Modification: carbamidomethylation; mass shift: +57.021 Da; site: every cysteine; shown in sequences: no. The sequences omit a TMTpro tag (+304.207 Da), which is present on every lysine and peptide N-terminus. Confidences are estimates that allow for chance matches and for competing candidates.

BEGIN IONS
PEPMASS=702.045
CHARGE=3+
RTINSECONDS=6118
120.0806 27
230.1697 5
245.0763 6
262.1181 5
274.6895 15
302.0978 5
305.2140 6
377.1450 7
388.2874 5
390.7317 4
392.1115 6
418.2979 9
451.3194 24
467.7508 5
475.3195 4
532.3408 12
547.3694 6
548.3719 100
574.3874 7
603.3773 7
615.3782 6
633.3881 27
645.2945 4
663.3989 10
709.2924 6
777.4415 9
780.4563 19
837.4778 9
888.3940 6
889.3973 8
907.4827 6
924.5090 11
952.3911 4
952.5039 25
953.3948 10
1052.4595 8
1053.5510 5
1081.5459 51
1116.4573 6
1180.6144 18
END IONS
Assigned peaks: 120.0806 [immonium F], 245.0763 [int(DE)], 262.1181 [int(FN)], 274.6895 [y2++], 302.0978 [int(GDE)], 305.2140 [tag ion], 377.1450 [int(FND)], 418.2979 [b1], 451.3194 [y1], 532.3408 [b2], 548.3719 [y2], 615.3782 [b3-H2O], 633.3881 [b3], 663.3989 [y3], 777.4415 [y4], 780.4563 [b4], 837.4778 [b5], 907.4827 [y5-NH3], 924.5090 [y5], 952.5039 [b6], 1053.5510 [a7], 1081.5459 [b7], 1180.6144 [b8]
First choice: LNTFGDEVFNDPK - 0.99
Mods: only the fixed ones
Chemical formula: C83[13C]14H148N18[15N]4O29
Monoisotopic mass: 2103.1134 Da
Explained intensity: 80%
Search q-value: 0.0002
From protein: Laminin subunit gamma-1 (LAMC1, P11047)
Species: Homo sapiens
Precursor neutral mass: 2103.113 Da
Residues whose order the peaks leave open: none

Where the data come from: The origin of the sample is Homo sapiens. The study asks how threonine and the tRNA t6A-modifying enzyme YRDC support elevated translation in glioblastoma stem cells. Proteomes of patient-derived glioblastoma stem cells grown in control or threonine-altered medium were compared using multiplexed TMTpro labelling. The sample: strain: GSC456; material: glioblastoma stem cells; health: glioblastoma; fraction: 04. Digestion: trypsin. Spectra from Orbitrap Fusion Lumos, fragmentation method HCD.